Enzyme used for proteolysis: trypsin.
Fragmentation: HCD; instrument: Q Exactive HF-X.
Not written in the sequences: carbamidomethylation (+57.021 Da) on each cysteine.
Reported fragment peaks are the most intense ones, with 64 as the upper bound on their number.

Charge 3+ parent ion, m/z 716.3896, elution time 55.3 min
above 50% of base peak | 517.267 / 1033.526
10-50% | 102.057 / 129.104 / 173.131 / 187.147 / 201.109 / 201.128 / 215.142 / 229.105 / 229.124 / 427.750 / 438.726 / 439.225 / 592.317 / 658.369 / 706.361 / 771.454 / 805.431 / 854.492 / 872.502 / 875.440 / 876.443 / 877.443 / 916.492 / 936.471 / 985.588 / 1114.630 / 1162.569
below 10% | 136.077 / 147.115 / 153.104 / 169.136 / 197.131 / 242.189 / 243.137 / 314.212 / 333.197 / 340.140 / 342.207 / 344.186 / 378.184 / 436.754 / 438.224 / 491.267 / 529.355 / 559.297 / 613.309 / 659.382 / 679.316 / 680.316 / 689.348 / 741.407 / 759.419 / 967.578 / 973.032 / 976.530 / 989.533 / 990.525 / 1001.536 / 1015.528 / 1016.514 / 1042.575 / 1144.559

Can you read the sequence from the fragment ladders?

With a charge of 3+, the precursor at m/z 716.3896 amounts to 2146.147 Da as a neutral molecule.

y series read C-terminus first; origin at water plus a proton (19.018):
y1 147.115: +128.097 = K
y2 333.197: +186.082 = W
y4 491.267: +158.070 = perhaps A + S, or G + T (order unknown)
y5 592.317: +101.050 = T
y6 706.361: +114.044 = N
y7 805.431: +99.070 = V
y8 936.471: +131.040 = M
y9 1033.526: +97.055 = P
y10 1162.569: +129.043 = E
Delta mass, final y ion to intact peptide (MH+): 984.59 = a gap of unknown composition

b-ion series, N-terminus onward, starting at 1.007 (a proton):
b2 242.189: +241.182 = perhaps K + L/I (order unknown)
b ion 559.297: +317.108 = perhaps M + W (order unknown)
b ion 658.369: +99.072 = V
b ion 771.454: +113.085 = L/I
b ion 872.502: +101.048 = T
b ion 985.588: +113.086 = L/I
b ion 1114.630: +129.042 = E

These singly charged ions give only part of the sequence: <241.182><317.108>VLTLEPMVNT<158.070>WK. Each L may be isoleucine.

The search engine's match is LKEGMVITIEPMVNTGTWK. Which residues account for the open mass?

- LK: calculated 241.179, observed 241.182
- EGM: calculated 317.105, observed 317.108
- GT: calculated 158.069, observed 158.070
Peptide mass: 2146.117 Da (calculated).

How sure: 0.99
Identified fragments:
y1: 147.115
y2: 333.197
y4: 491.267
y5: 592.317
y6: 706.361
y7: 805.431
y8: 936.471
y9: 1033.526
y9²⁺: 517.267
y10: 1162.569
b2: 242.189
b5: 559.297
b6: 658.369
b7: 771.454
b8: 872.502
b8²⁺: 436.754
b9: 985.588
b10: 1114.630
y1-H2O: 129.104
y10-H2O: 1144.559
b8-H2O: 854.492
b8-H2O²⁺: 427.750
b9-H2O: 967.578
int. IT-CO: 187.147
int. IT-H2O: 197.131
int. PM-CO: 201.109
int. IT: 215.142
int. PM: 229.105
int. IE: 243.137
int. VIT: 314.212
int. TIE: 344.186
immonium E: 102.057